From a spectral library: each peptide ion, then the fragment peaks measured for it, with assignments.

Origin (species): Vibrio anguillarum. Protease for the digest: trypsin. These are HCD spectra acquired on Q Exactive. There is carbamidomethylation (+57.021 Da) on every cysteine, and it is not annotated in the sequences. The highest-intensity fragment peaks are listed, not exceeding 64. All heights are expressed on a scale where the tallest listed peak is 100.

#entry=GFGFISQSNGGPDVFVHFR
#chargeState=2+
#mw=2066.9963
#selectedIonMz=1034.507
Peak,m/z,Relative,assignment
1,175.119,45,y_1
2,177.102,69,a_2
3,198.087,5,SQ-H2O internal
4,199.072,4,
5,201.124,11,IS internal
6,205.097,64,b_2
7,213.087,7,PD internal
8,216.098,19,SQ internal
9,217.097,4,
10,233.165,13,FI-CO internal
11,237.135,6,VH internal
12,245.165,9,
13,260.107,7,
14,261.160,6,FI internal
15,262.119,100,b_3
16,273.160,16,
17,279.149,12,
18,285.135,8,HF internal
19,304.130,5,
20,305.161,6,y_2-NH3
21,307.144,22,
22,318.182,10,GFI internal
23,322.188,52,y_2
24,330.181,11,
25,331.140,10,
26,347.208,5,
27,352.166,8,FGF internal
28,363.181,13,
29,364.165,13,
30,375.203,10,
31,381.192,80,a_4
32,384.204,6,FVH internal
33,385.151,5,
34,405.213,5,GFIS internal
35,409.187,40,b_4
36,420.229,10,
37,424.210,4,
38,442.173,11,
39,442.220,16,y_3-NH3
40,449.255,7,
41,459.247,83,y_3
42,468.225,5,
43,477.249,8,
44,478.209,7,
45,494.277,22,a_5
46,496.220,8,
47,522.272,9,b_5
48,558.316,34,y_4
49,705.383,50,y_5
50,773.875,7,y_14^2+
51,804.452,54,y_6
52,1016.533,29,y_8
53,1073.554,18,y_9
54,1130.575,39,y_10
55,1227.594,6,y_11-NH3
56,1244.619,22,y_11
57,1314.629,7,y_12-NH3
58,1331.651,45,y_12
59,1442.682,11,y_13-NH3
60,1459.714,12,y_13
61,1528.730,5,y_14-H2O
62,1529.720,11,y_14-NH3
63,1546.740,49,y_14
64,1659.821,8,y_15
//
Certainty: 99%

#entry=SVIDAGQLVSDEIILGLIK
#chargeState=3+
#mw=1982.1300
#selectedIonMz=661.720
Peak,m/z,Relative,assignment
1,147.113,23,y_1
2,157.061,6,
3,159.113,100,a_2
4,171.113,6,LG internal
5,175.071,3,SD-CO internal
6,175.119,7,
7,185.165,17,VI-CO internal
8,186.087,12,GQ internal
9,187.072,12,DA internal
10,187.108,46,b_2
11,197.129,10,
12,199.181,11,II-CO internal
13,201.123,7,ID-CO internal
14,203.066,17,SD internal
15,213.160,6,VI internal
16,214.155,3,QL-CO internal
17,227.175,11,II internal
18,229.119,12,ID internal
19,229.154,10,
20,230.114,7,
21,231.098,5,
22,240.135,5,
23,242.150,6,QL internal
24,243.134,7,EI internal
25,245.077,9,DE internal
26,257.125,14,AGQ internal
27,260.197,20,y_2
28,268.129,8,
29,282.180,5,b_3-H2O
30,284.197,23,ILG internal
31,286.140,9,
32,299.172,9,GQL internal
33,300.155,6,IDA internal
34,300.192,7,b_3
35,321.177,6,
36,332.109,19,SDE internal
37,358.161,6,DEI internal
38,369.286,12,
39,370.211,4,AGQL internal
40,372.150,11,DAGQ internal
41,373.281,7,y_3
42,397.209,7,b_4-H2O
43,397.281,11,IILG internal
44,415.219,7,b_4
45,430.303,42,y_4
46,445.193,13,SDEI internal
47,468.210,5,
48,468.246,9,b_5-H2O
49,476.284,7,
50,485.236,17,
51,543.278,6,b_6
52,543.387,28,y_5
53,598.321,7,
54,653.326,6,b_7-H2O
55,656.471,29,y_6
56,671.333,12,b_7
57,676.388,3,
58,728.382,7,
59,769.552,11,y_7
60,784.417,11,b_8
61,898.596,10,y_8
62,1013.624,6,y_9
63,1100.657,23,y_10
64,1199.726,5,y_11
//
Certainty: 99%

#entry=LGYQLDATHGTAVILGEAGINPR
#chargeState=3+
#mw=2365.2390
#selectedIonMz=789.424
Peak,m/z,Relative,assignment
1,169.134,17,
2,171.113,40,b_2
3,175.089,4,
4,175.119,37,y_1
5,180.102,9,
6,181.097,10,
7,183.113,4,
8,185.129,6,
9,185.165,5,VI-CO internal
10,187.072,18,DA internal
11,187.108,4,
12,187.958,4,
13,193.097,24,GY-CO internal
14,195.088,10,HG internal
15,197.128,21,
16,199.181,25,IL-CO internal
17,201.088,5,EA internal
18,211.145,4,
19,213.160,5,VI internal
20,215.103,5,
21,221.092,8,GY internal
22,221.771,4,
23,224.139,4,
24,227.175,6,IL internal
25,233.132,20,
26,240.930,4,
27,255.146,30,y_2-NH3
28,258.109,5,GEA internal
29,261.127,24,
30,272.172,60,y_2
31,284.196,7,AVI internal
32,292.129,31,YQ internal
33,300.156,9,LDA internal
34,330.148,6,
35,332.686,4,
36,334.177,18,b_3
37,349.152,10,GYQ internal
38,367.235,5,
39,369.189,19,y_3-NH3
40,371.507,5,
41,386.215,27,y_3
42,422.507,5,
43,462.235,6,b_4
44,499.299,19,y_4
45,556.322,60,y_5
46,627.358,62,y_6
47,652.618,5,
48,756.399,18,y_7
49,813.421,100,y_8
50,867.423,5,
51,900.665,5,
52,926.503,40,y_9
53,1039.587,8,y_10
54,1082.866,6,
55,1098.730,5,
56,1228.592,8,b_12
57,1229.604,9,b_12 M+1
58,1266.757,6,
59,1337.865,6,
60,1461.686,6,
61,1821.855,6,
62,1986.006,7,
63,2148.144,7,
64,2393.642,7,
//
Certainty: 99%

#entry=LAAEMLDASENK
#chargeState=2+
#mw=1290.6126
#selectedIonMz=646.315
Peak,m/z,Relative,assignment
1,102.055,9,immonium E
2,104.053,12,immonium M
3,110.072,5,
4,115.087,7,AA-CO internal
5,120.081,6,
6,129.102,25,y_1-H2O
7,130.086,6,y_1-NH3
8,136.076,3,
9,143.082,13,AA internal
10,147.113,11,y_1
11,154.050,3,
12,155.081,3,
13,157.134,83,a_2
14,173.092,14,AE-CO internal
15,175.119,8,
16,185.129,100,b_2
17,187.072,2,DA internal
18,187.144,8,
19,189.087,2,SE-CO internal
20,199.071,3,SE-H2O internal
21,201.087,32,AE internal
22,209.092,2,
23,211.144,6,
24,215.139,6,
25,217.082,8,SE internal
26,217.137,7,
27,223.144,3,
28,226.119,7,
29,229.118,3,LD internal
30,233.096,3,EM-CO internal
31,235.075,14,
32,243.146,2,y_2-H2O
33,244.129,8,y_2-NH3
34,256.093,2,DAS-H2O internal
35,256.166,22,b_3
36,261.090,4,EM internal
37,261.156,24,y_2
38,272.124,14,AAE internal
39,274.104,3,DAS internal
40,287.106,2,
41,300.155,2,LDA internal
42,332.127,9,AEM internal
43,356.164,4,
44,357.214,5,a_4
45,360.158,4,MLD internal
46,366.115,7,
47,372.188,6,y_3-H2O
48,385.135,3,
49,385.208,7,b_4
50,390.198,5,y_3
51,403.167,4,AAEM internal
52,423.224,2,
53,440.250,3,
54,477.231,15,y_4
55,487.269,2,
56,516.251,3,b_5
57,548.268,20,y_5
58,663.294,22,y_6
59,776.378,17,y_7
60,907.419,14,y_8
61,1036.462,5,y_9
62,1105.547,2,
63,1107.499,9,y_10
64,1178.536,3,y_11
//
Certainty: 99%